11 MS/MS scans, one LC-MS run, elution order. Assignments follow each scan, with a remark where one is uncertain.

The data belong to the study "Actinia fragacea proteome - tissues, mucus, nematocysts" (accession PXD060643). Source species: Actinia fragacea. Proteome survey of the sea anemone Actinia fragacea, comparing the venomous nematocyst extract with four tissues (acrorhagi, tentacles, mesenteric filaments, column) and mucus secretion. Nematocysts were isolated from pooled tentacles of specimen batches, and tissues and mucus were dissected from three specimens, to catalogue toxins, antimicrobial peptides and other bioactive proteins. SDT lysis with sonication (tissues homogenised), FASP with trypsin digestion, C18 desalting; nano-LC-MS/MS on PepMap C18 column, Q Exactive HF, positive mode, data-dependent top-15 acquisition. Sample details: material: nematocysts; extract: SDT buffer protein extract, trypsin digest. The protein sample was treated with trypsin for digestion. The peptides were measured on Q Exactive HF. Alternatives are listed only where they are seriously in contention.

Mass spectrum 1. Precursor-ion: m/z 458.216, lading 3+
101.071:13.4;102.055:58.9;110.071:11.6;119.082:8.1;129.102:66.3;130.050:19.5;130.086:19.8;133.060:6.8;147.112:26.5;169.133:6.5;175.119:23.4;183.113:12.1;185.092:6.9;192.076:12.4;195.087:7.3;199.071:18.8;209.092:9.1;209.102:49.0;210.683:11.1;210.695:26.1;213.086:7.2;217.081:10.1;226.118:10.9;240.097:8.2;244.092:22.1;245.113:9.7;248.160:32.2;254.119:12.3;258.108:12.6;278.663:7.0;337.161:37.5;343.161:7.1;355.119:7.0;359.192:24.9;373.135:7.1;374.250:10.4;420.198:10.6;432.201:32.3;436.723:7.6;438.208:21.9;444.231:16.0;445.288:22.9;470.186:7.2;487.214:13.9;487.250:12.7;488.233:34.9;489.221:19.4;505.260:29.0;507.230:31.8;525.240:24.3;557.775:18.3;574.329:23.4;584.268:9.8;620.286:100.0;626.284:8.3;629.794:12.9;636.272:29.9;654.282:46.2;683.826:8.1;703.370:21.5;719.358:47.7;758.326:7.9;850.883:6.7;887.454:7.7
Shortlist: unknown

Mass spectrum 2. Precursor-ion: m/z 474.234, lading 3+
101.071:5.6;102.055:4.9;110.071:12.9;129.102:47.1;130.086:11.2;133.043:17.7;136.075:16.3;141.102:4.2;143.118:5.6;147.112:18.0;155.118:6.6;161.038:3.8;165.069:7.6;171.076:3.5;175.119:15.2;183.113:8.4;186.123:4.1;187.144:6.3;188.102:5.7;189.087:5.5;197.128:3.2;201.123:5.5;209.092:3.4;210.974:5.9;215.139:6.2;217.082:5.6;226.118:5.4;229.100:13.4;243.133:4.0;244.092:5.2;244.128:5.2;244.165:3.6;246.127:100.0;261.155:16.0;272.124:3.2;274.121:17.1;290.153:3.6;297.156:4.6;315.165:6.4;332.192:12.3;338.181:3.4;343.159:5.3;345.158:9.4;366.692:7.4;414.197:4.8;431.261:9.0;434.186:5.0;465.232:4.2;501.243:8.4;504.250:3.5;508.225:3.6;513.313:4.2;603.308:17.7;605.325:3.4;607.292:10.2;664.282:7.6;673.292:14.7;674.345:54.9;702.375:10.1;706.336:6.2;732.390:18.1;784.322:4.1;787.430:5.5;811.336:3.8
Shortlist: no peptide assigned

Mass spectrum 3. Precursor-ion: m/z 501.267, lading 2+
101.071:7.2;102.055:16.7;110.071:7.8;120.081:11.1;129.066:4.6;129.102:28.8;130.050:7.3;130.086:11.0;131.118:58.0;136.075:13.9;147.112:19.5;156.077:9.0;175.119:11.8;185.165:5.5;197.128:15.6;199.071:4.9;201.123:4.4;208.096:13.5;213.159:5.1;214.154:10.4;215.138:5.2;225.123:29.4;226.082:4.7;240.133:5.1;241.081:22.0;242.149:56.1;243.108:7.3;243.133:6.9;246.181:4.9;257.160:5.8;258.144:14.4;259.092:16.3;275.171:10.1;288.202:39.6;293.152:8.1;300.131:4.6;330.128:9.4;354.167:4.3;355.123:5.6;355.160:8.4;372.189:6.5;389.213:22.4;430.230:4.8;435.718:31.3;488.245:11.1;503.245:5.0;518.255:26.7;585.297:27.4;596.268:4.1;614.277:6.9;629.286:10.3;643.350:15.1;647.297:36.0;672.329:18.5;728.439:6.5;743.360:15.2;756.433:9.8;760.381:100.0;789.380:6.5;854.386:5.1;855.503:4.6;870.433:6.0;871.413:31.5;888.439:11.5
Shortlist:
- IQLEENQK, probability 0.99
Marked peaks:
101.071:7.2 [Imm-Q];102.055:16.7 [Imm-E];110.071:7.8 [unknown];120.081:11.1 [unknown];129.066:4.6 [unknown];129.102:28.8 [y1-H2O];130.050:7.3 [unknown];130.086:11.0 [y1-NH3];131.118:58.0 [unknown];136.075:13.9 [unknown];147.112:19.5 [y1];156.077:9.0 [unknown];175.119:11.8 [unknown];185.165:5.5 [unknown];197.128:15.6 [unknown];199.071:4.9 [unknown];201.123:4.4 [unknown];208.096:13.5 [unknown];213.159:5.1 [unknown];214.154:10.4 [a2];215.138:5.2 [internal LE-CO];225.123:29.4 [b2-NH3];226.082:4.7 [unknown];240.133:5.1 [unknown];241.081:22.0 [internal EE-H2O];242.149:56.1 [b2];243.108:7.3 [internal NQ];243.133:6.9 [internal LE];246.181:4.9 [unknown];257.160:5.8 [y2-H2O];258.144:14.4 [y2-NH3];259.092:16.3 [internal EE];275.171:10.1 [y2];288.202:39.6 [unknown];293.152:8.1 [unknown];300.131:4.6 [unknown];330.128:9.4 [unknown];354.167:4.3 [unknown];355.123:5.6 [unknown];355.160:8.4 [unknown];372.189:6.5 [y3-NH3];389.213:22.4 [y3];430.230:4.8 [unknown];435.718:31.3 [y7-H2O++];488.245:11.1 [unknown];503.245:5.0 [unknown];518.255:26.7 [y4];585.297:27.4 [unknown];596.268:4.1 [unknown];614.277:6.9 [unknown];629.286:10.3 [y5-H2O];643.350:15.1 [unknown];647.297:36.0 [y5];672.329:18.5 [unknown];728.439:6.5 [unknown];743.360:15.2 [y6-NH3];756.433:9.8 [unknown];760.381:100.0 [y6];789.380:6.5 [unknown];854.386:5.1 [unknown];855.503:4.6 [unknown];870.433:6.0 [y7-H2O];871.413:31.5 [y7-NH3];888.439:11.5 [y7]

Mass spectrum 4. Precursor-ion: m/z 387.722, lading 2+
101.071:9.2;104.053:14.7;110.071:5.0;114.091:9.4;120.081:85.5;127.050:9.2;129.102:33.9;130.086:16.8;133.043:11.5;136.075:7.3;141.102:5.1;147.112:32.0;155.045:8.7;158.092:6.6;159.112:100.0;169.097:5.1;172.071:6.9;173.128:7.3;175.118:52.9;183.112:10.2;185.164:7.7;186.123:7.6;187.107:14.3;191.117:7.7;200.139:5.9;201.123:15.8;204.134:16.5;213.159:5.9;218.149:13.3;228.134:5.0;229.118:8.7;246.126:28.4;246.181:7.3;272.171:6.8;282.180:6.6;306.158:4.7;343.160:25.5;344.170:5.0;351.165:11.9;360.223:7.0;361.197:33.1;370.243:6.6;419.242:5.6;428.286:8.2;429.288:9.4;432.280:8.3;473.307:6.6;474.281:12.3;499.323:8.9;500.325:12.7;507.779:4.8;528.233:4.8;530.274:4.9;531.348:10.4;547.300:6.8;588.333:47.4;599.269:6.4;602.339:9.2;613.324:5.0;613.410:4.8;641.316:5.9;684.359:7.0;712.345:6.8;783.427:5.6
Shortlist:
- SVDLNVK, probability 0.90
Marked peaks:
101.071:9.2 [unknown];104.053:14.7 [unknown];110.071:5.0 [unknown];114.091:9.4 [unknown];120.081:85.5 [unknown];127.050:9.2 [unknown];129.102:33.9 [y1-H2O];130.086:16.8 [y1-NH3];133.043:11.5 [unknown];136.075:7.3 [unknown];141.102:5.1 [unknown];147.112:32.0 [y1];155.045:8.7 [unknown];158.092:6.6 [unknown];159.112:100.0 [a2];169.097:5.1 [b2-H2O];172.071:6.9 [unknown];173.128:7.3 [unknown];175.118:52.9 [unknown];183.112:10.2 [unknown];185.164:7.7 [unknown];186.123:7.6 [unknown];187.107:14.3 [b2];191.117:7.7 [unknown];200.139:5.9 [unknown];201.123:15.8 [unknown];204.134:16.5 [unknown];213.159:5.9 [unknown];218.149:13.3 [unknown];228.134:5.0 [unknown];229.118:8.7 [unknown];246.126:28.4 [unknown];246.181:7.3 [y2];272.171:6.8 [unknown];282.180:6.6 [unknown];306.158:4.7 [unknown];343.160:25.5 [internal DLN];344.170:5.0 [unknown];351.165:11.9 [unknown];360.223:7.0 [y3];361.197:33.1 [unknown];370.243:6.6 [unknown];419.242:5.6 [unknown];428.286:8.2 [unknown];429.288:9.4 [unknown];432.280:8.3 [unknown];473.307:6.6 [y4];474.281:12.3 [unknown];499.323:8.9 [unknown];500.325:12.7 [unknown];507.779:4.8 [unknown];528.233:4.8 [unknown];530.274:4.9 [unknown];531.348:10.4 [unknown];547.300:6.8 [unknown];588.333:47.4 [y5];599.269:6.4 [unknown];602.339:9.2 [unknown];613.324:5.0 [unknown];613.410:4.8 [unknown];641.316:5.9 [unknown];684.359:7.0 [unknown];712.345:6.8 [unknown];783.427:5.6 [unknown]

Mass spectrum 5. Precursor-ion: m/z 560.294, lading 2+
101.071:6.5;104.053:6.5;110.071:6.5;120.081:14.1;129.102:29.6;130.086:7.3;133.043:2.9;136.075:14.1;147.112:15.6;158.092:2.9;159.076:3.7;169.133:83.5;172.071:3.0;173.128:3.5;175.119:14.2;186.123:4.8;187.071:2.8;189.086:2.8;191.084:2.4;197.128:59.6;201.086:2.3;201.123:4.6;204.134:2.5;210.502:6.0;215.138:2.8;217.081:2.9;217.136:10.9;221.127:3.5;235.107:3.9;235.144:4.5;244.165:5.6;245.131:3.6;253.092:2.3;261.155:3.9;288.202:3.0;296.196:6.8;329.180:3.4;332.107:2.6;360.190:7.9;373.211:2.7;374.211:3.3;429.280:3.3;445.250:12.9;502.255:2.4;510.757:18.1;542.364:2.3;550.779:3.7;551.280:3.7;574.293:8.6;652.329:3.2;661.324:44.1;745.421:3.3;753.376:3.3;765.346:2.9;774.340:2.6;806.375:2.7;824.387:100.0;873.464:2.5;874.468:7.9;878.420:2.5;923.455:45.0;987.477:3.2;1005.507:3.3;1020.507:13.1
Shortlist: none found

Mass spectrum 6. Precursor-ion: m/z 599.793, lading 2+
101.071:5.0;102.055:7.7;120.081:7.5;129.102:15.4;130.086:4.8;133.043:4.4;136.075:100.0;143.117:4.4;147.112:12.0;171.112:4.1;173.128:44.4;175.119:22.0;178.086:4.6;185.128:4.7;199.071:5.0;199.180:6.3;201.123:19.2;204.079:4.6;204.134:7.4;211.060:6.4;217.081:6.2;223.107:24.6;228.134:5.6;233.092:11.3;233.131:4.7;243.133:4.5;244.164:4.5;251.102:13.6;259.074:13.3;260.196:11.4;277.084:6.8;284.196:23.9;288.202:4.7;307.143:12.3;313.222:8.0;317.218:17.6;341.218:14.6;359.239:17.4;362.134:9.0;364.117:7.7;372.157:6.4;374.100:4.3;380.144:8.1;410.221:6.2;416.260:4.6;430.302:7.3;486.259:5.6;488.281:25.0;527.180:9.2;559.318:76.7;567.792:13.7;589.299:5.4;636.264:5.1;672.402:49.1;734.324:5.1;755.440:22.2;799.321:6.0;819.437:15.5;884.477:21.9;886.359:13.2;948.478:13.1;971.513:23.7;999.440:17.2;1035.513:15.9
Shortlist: no confident match

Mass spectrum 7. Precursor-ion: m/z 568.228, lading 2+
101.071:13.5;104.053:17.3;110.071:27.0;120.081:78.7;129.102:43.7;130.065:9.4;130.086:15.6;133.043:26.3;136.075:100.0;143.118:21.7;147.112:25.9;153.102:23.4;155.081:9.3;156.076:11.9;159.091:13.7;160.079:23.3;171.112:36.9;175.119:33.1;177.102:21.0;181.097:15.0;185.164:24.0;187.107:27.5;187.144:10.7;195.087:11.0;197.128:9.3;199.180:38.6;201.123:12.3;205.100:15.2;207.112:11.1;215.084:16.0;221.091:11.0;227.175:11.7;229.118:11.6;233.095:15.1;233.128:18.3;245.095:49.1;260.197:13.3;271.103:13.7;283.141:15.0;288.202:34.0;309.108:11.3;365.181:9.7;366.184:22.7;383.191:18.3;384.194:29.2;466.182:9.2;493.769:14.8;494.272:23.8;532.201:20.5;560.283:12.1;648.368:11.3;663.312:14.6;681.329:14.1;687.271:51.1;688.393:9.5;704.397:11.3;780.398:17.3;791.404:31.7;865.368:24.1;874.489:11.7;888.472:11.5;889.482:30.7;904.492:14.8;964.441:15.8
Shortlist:
- GFPM[+15.9949]PGFDDH, probability 0.90
Protein: Serine hydroxymethyltransferase (LOC116295461, A0A6P8HUZ8)
Marked peaks:
101.071:13.5 [unknown];104.053:17.3 [Imm-M];110.071:27.0 [Imm-H];120.081:78.7 [Imm-F];129.102:43.7 [unknown];130.065:9.4 [unknown];130.086:15.6 [unknown];133.043:26.3 [unknown];136.075:100.0 [unknown];143.118:21.7 [unknown];147.112:25.9 [unknown];153.102:23.4 [unknown];155.081:9.3 [unknown];156.076:11.9 [y1];159.091:13.7 [unknown];160.079:23.3 [unknown];171.112:36.9 [unknown];175.119:33.1 [unknown];177.102:21.0 [a2];181.097:15.0 [unknown];185.164:24.0 [unknown];187.107:27.5 [unknown];187.144:10.7 [unknown];195.087:11.0 [unknown];197.128:9.3 [unknown];199.180:38.6 [unknown];201.123:12.3 [unknown];205.100:15.2 [b2];207.112:11.1 [unknown];215.084:16.0 [unknown];221.091:11.0 [unknown];227.175:11.7 [unknown];229.118:11.6 [unknown];233.095:15.1 [unknown];233.128:18.3 [unknown];245.095:49.1 [unknown];260.197:13.3 [unknown];271.103:13.7 [y2];283.141:15.0 [unknown];288.202:34.0 [unknown];309.108:11.3 [unknown];365.181:9.7 [unknown];366.184:22.7 [unknown];383.191:18.3 [unknown];384.194:29.2 [unknown];466.182:9.2 [y8++];493.769:14.8 [unknown];494.272:23.8 [unknown];532.201:20.5 [unknown];560.283:12.1 [unknown];648.368:11.3 [unknown];663.312:14.6 [unknown];681.329:14.1 [unknown];687.271:51.1 [y6];688.393:9.5 [unknown];704.397:11.3 [unknown];780.398:17.3 [unknown];791.404:31.7 [unknown];865.368:24.1 [unknown];874.489:11.7 [unknown];888.472:11.5 [unknown];889.482:30.7 [unknown];904.492:14.8 [unknown];964.441:15.8 [unknown]

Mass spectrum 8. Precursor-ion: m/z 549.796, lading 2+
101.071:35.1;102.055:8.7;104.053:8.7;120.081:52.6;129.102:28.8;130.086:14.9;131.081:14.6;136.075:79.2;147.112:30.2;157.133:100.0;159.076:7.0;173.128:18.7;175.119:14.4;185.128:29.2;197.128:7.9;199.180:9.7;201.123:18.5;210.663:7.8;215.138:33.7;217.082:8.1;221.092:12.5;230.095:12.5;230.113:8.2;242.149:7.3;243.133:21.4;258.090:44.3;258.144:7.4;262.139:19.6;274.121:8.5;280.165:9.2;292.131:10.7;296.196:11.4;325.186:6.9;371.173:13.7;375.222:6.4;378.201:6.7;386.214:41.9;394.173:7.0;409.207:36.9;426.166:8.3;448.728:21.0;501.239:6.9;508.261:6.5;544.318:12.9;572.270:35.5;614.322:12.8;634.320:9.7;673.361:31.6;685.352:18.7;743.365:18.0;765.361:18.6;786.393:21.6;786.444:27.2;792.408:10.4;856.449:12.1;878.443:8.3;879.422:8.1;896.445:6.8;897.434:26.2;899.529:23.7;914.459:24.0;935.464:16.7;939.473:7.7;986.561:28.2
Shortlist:
- ALQTLYFDK, probability 0.99
Protein: Extended synaptotagmin-2-like (LOC116300826, A0A6P8IFY4)
Marked peaks:
101.071:35.1 [Imm-Q];102.055:8.7 [unknown];104.053:8.7 [unknown];120.081:52.6 [Imm-F];129.102:28.8 [y1-H2O];130.086:14.9 [y1-NH3];131.081:14.6 [unknown];136.075:79.2 [Imm-Y];147.112:30.2 [y1];157.133:100.0 [a2];159.076:7.0 [unknown];173.128:18.7 [unknown];175.119:14.4 [unknown];185.128:29.2 [b2];197.128:7.9 [internal TL-H2O];199.180:9.7 [unknown];201.123:18.5 [unknown];210.663:7.8 [unknown];215.138:33.7 [internal TL];217.082:8.1 [unknown];221.092:12.5 [unknown];230.095:12.5 [unknown];230.113:8.2 [internal QT];242.149:7.3 [internal LQ];243.133:21.4 [unknown];258.090:44.3 [unknown];258.144:7.4 [unknown];262.139:19.6 [y2];274.121:8.5 [unknown];280.165:9.2 [unknown];292.131:10.7 [unknown];296.196:11.4 [unknown];325.186:6.9 [unknown];371.173:13.7 [unknown];375.222:6.4 [unknown];378.201:6.7 [internal TLY];386.214:41.9 [unknown];394.173:7.0 [unknown];409.207:36.9 [y3];426.166:8.3 [internal YFD];448.728:21.0 [y7-H2O++];501.239:6.9 [unknown];508.261:6.5 [unknown];544.318:12.9 [unknown];572.270:35.5 [y4];614.322:12.8 [unknown];634.320:9.7 [unknown];673.361:31.6 [unknown];685.352:18.7 [y5];743.365:18.0 [unknown];765.361:18.6 [unknown];786.393:21.6 [unknown];786.444:27.2 [unknown];792.408:10.4 [unknown];856.449:12.1 [unknown];878.443:8.3 [unknown];879.422:8.1 [unknown];896.445:6.8 [y7-H2O];897.434:26.2 [y7-NH3];899.529:23.7 [unknown];914.459:24.0 [y7];935.464:16.7 [unknown];939.473:7.7 [unknown];986.561:28.2 [unknown]

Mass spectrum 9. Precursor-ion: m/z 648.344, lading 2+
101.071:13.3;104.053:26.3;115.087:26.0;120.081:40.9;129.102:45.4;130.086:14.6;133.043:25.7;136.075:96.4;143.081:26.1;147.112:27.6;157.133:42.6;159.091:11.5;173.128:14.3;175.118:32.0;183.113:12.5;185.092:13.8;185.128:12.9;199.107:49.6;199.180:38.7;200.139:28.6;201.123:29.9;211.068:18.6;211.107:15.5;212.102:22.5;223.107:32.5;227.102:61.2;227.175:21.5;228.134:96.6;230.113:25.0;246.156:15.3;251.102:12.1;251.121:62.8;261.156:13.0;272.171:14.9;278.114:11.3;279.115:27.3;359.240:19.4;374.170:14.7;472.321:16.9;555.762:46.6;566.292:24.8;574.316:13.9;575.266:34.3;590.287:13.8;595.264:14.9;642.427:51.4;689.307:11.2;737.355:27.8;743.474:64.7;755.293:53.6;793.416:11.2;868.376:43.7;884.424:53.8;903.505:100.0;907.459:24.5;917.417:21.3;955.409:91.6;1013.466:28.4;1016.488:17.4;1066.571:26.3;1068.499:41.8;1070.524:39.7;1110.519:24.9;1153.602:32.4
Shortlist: no confident match
Several fragments fit a peptide of similar m/z: ALPEFFNSQNK [z=2] - y1 147.112, b2 185.128, y2 261.156, y5 590.287, y6 737.355, y7 884.424, y8 1013.466, y9 1110.519

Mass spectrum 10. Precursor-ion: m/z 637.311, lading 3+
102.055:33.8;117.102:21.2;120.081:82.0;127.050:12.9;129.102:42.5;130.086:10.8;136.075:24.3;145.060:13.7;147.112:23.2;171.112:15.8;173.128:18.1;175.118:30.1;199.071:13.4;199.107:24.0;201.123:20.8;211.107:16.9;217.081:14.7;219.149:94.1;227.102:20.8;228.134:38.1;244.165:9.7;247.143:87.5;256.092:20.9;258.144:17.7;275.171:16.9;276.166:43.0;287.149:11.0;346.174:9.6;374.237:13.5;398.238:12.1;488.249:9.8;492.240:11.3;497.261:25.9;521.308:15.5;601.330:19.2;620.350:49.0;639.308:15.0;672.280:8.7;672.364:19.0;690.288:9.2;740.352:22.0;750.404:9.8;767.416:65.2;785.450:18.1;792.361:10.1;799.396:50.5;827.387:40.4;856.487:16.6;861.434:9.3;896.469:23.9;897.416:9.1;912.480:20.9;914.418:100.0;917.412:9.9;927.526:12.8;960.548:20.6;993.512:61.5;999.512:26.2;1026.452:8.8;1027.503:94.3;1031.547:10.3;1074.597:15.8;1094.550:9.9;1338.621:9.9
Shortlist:
- VQESKDETPEFGQFLR, probability 0.90
Protein: ATP synthase subunit b (LOC116289909, A0A6P8HAR8)
Marked peaks:
102.055:33.8 [Imm-E];117.102:21.2 [unknown];120.081:82.0 [Imm-F];127.050:12.9 [unknown];129.102:42.5 [unknown];130.086:10.8 [unknown];136.075:24.3 [unknown];145.060:13.7 [unknown];147.112:23.2 [unknown];171.112:15.8 [unknown];173.128:18.1 [unknown];175.118:30.1 [y1];199.071:13.4 [unknown];199.107:24.0 [unknown];201.123:20.8 [unknown];211.107:16.9 [b2-NH3];217.081:14.7 [unknown];219.149:94.1 [unknown];227.102:20.8 [unknown];228.134:38.1 [b2];244.165:9.7 [unknown];247.143:87.5 [unknown];256.092:20.9 [unknown];258.144:17.7 [unknown];275.171:16.9 [unknown];276.166:43.0 [unknown];287.149:11.0 [unknown];346.174:9.6 [unknown];374.237:13.5 [unknown];398.238:12.1 [unknown];488.249:9.8 [y8-H2O++];492.240:11.3 [unknown];497.261:25.9 [y8++];521.308:15.5 [unknown];601.330:19.2 [unknown];620.350:49.0 [y5];639.308:15.0 [unknown];672.280:8.7 [unknown];672.364:19.0 [unknown];690.288:9.2 [unknown];740.352:22.0 [unknown];750.404:9.8 [unknown];767.416:65.2 [y6];785.450:18.1 [unknown];792.361:10.1 [unknown];799.396:50.5 [unknown];827.387:40.4 [unknown];856.487:16.6 [unknown];861.434:9.3 [unknown];896.469:23.9 [y7];897.416:9.1 [y15-NH3++];912.480:20.9 [unknown];914.418:100.0 [unknown];917.412:9.9 [b8];927.526:12.8 [unknown];960.548:20.6 [unknown];993.512:61.5 [y8];999.512:26.2 [unknown];1026.452:8.8 [unknown];1027.503:94.3 [unknown];1031.547:10.3 [unknown];1074.597:15.8 [unknown];1094.550:9.9 [y9];1338.621:9.9 [y11]
Looks chimeric with: VFLSSTFTDTR [z=2] - b2 247.143, y2 276.166, y4 492.240, y5 639.308, y6 740.352, y7 827.387, y8 914.418, y9 1027.503

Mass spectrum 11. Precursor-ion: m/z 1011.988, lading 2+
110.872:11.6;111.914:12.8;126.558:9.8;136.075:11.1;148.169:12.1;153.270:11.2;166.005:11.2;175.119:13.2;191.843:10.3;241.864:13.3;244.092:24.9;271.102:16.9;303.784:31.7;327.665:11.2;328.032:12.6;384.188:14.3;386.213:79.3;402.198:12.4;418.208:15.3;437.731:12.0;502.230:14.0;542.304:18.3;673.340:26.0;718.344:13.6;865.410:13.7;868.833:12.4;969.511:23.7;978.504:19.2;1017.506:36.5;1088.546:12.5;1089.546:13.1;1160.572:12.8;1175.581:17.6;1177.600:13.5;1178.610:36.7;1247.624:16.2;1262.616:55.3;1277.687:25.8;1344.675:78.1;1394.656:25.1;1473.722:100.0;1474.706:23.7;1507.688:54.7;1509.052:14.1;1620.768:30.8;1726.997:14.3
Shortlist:
- DQGDTTQVSLLFANQTER, probability 0.90
Protein: NADH-cytochrome b5 reductase (LOC116299375, A0A6P8IDZ8)
Marked peaks:
110.872:11.6 [unknown];111.914:12.8 [unknown];126.558:9.8 [unknown];136.075:11.1 [unknown];148.169:12.1 [unknown];153.270:11.2 [unknown];166.005:11.2 [unknown];175.119:13.2 [y1];191.843:10.3 [unknown];241.864:13.3 [unknown];244.092:24.9 [b2];271.102:16.9 [unknown];303.784:31.7 [unknown];327.665:11.2 [unknown];328.032:12.6 [unknown];384.188:14.3 [unknown];386.213:79.3 [unknown];402.198:12.4 [unknown];418.208:15.3 [unknown];437.731:12.0 [unknown];502.230:14.0 [unknown];542.304:18.3 [unknown];673.340:26.0 [unknown];718.344:13.6 [y6];865.410:13.7 [y7];868.833:12.4 [unknown];969.511:23.7 [unknown];978.504:19.2 [y8];1017.506:36.5 [unknown];1088.546:12.5 [unknown];1089.546:13.1 [unknown];1160.572:12.8 [unknown];1175.581:17.6 [unknown];1177.600:13.5 [unknown];1178.610:36.7 [y10];1247.624:16.2 [unknown];1262.616:55.3 [unknown];1277.687:25.8 [y11];1344.675:78.1 [unknown];1394.656:25.1 [unknown];1473.722:100.0 [unknown];1474.706:23.7 [unknown];1507.688:54.7 [unknown];1509.052:14.1 [unknown];1620.768:30.8 [unknown];1726.997:14.3 [unknown]
Looks chimeric with: GSGSIINMSSAASSVMGVPNR [z=2] - y3 386.213, b5 402.198, y5 542.304, y6 673.340, y10 1017.506, y11 1088.546, y12 1175.581, y13 1262.616, y15 1507.688, y16 1620.768